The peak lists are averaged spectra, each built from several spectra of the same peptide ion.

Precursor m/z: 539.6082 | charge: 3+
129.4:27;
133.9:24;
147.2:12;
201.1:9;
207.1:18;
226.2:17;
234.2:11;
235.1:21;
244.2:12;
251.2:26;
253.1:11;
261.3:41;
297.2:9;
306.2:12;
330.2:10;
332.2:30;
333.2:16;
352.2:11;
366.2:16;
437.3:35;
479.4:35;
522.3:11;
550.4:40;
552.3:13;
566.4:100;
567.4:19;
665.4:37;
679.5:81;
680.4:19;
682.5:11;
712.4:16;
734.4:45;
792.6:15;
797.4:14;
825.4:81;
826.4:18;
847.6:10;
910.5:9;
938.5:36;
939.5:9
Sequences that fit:
* LHDAIDC[Carbamidomethyl]LLSFANK (confidence 99%)
Calculated mass: 1615.8028 Da | Explained intensity: 68% | Order taken from the database: L1-H2
What each peak is:
147.2  y1
261.3  y2
332.2  y3
479.4  y4
566.4  y5
679.5  y6
792.6  y7
251.2  b2
366.2  b3
437.3  b4
550.4  b5
665.4  b6
825.4  b7
938.5  b8
244.2  y2-NH3
522.3  a5
567.4  y5+i
680.4  y6+i
826.4  b7+i
939.5  b8+i

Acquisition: In terms of species, the sample is from Zea mays. Fragmentation was done with HCD. Fragment m/z values are accurate only to about 0.5.